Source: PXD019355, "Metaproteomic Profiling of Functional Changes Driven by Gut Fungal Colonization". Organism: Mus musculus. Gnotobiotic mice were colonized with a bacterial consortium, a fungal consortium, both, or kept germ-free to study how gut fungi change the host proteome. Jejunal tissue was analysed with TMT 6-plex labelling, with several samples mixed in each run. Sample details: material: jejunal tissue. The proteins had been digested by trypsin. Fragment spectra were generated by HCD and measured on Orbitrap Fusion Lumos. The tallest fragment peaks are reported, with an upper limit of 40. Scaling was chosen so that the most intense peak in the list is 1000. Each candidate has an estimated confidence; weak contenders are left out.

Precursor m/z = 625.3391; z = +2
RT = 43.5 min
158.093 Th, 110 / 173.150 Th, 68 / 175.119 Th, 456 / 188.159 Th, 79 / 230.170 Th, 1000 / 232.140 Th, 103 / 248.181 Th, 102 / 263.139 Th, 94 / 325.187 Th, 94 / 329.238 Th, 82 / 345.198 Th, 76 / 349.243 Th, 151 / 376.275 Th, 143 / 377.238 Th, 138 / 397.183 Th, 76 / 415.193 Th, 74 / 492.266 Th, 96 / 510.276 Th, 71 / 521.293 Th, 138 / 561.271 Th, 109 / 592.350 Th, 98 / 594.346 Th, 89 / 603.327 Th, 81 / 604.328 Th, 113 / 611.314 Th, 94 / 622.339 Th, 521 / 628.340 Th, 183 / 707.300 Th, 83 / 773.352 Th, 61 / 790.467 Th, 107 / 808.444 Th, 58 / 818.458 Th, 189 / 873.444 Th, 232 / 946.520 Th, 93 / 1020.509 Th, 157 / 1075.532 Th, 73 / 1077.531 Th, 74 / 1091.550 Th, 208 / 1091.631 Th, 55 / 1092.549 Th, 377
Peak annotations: 175.12 is y_1, 628.34 is y_5, 873.44 is y_8, 377.24 is b_1, 521.29 is b_3, 622.34 is b_4, 818.46 is b_6, 946.52 is b_7, 158.09 is y_1-NH3, 415.19 is y_3-NH3, 611.31 is y_5-NH3, 604.33 is b_4-H2O, 349.24 is a_1, 594.35 is a_4, 790.47 is a_6, 325.19 is int. PVQ, 230.17 is whole tag
Interpretation: (tmt)-FGSTPVQER, 99%
Mods: a TMT 6/10/11-plex tag on the N-terminus
Formula: C52[13C]4H89N14[15N]O17
Error: -2.3 ppm
Cleavages seen: 6 of 8
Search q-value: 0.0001
Protein: Pantetheinase (Vnn1, Q9Z0K8)
Protein positions: 117-125
Precursor neutral mass: 1248.664 Da